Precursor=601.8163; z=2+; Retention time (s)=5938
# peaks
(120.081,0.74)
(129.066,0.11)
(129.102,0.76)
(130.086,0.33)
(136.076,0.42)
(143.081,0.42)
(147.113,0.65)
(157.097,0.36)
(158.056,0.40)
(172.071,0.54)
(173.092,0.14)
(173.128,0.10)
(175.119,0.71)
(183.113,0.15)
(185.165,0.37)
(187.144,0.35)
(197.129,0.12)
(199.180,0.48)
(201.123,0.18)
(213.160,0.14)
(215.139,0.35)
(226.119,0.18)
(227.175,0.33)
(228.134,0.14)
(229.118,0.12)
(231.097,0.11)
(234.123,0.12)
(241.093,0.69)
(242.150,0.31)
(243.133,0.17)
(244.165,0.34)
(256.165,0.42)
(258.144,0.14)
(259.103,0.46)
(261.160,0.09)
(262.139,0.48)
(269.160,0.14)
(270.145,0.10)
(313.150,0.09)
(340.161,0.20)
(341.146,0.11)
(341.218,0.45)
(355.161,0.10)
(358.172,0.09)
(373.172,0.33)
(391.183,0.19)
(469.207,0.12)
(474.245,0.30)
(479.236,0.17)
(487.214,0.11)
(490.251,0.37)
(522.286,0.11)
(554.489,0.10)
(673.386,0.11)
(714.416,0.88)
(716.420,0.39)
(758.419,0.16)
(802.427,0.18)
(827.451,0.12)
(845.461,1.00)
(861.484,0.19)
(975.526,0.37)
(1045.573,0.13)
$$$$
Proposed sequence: [Carbamyl]-NTVELLVEDK, good
Mods: carbamylation on the N-terminus
Formula: C51H87N13O20
Precursor mass error: -0.8 ppm
Matched intensity: 37%
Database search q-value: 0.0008
From protein: Filamin-B (FLNB, O75369)
Taxon: Homo sapiens
Observed mass: 1201.618 Da
Stretches of unproven order: none
Peak identities: 147.113 -> y1 +K, 262.139 -> y2 +D, 391.183 -> y3 +E, 490.251 -> y4 +V, 716.420 -> y6 +LL, 845.461 -> y7 +E, 1045.573 -> y9 +TV, 158.056 -> b1 +[Carbamyl]-N, 259.103 -> b2 +T, 358.172 -> b3 +V, 487.214 -> b4 +E, 129.102 -> y1-H2O, 130.086 -> y1-NH3, 373.172 -> y3-H2O, 827.451 -> y7-H2O, 241.093 -> b2-H2O, 340.161 -> b3-H2O, 341.146 -> b3-NH3, 469.207 -> b4-H2O

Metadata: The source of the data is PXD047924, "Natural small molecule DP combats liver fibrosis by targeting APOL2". Sample from Homo sapiens. Experimental condition: strain: LX-2; material: hepatic stellate cells (live-cell labeling); comparison: 10 µM DP-PT probe versus no-probe control. Enzymatic digestion was performed using trypsin. Instrument and fragmentation method: Q Exactive, HCD.